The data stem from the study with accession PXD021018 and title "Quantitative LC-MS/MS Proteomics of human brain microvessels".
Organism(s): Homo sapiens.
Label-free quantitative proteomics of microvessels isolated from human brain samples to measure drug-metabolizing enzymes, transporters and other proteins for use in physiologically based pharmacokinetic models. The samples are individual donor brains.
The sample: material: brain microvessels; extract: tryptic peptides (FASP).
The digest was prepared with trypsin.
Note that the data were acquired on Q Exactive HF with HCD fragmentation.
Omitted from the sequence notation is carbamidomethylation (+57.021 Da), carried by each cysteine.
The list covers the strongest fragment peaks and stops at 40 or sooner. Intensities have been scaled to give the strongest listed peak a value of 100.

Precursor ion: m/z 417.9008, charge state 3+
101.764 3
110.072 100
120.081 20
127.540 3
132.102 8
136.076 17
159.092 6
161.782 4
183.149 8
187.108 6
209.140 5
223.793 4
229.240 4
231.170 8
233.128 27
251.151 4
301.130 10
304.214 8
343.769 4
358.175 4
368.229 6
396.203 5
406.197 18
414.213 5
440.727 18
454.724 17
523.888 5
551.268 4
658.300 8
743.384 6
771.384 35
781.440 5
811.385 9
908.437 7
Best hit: IPPYHYIHVL (98%)
Chemical formula: C63H90N14O13
Monoisotopic mass: 1250.6812 Da
Bond coverage: 5 of 9
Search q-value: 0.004
Species: Homo sapiens
Neutral mass: 1250.681 Da
Peptide ends: one end was not made by the enzyme
Residues whose order the peaks leave open: I1-Y4, H5-Y6
Fragment matches: 110.072 [Imm-H] | 132.102 [y1] | 136.076 [Imm-Y] | 183.149 [a2] | 231.170 [y2] | 251.151 [internal-IH] | 301.130 [internal-YH] | 358.175 [internal-PPY] | 368.229 [y3] | 414.213 [internal-HYI] | 658.300 [internal-PPYHY] | 743.384 [a6] | 771.384 [b6] | 781.440 [y6] | 811.385 [internal-PYHYIH]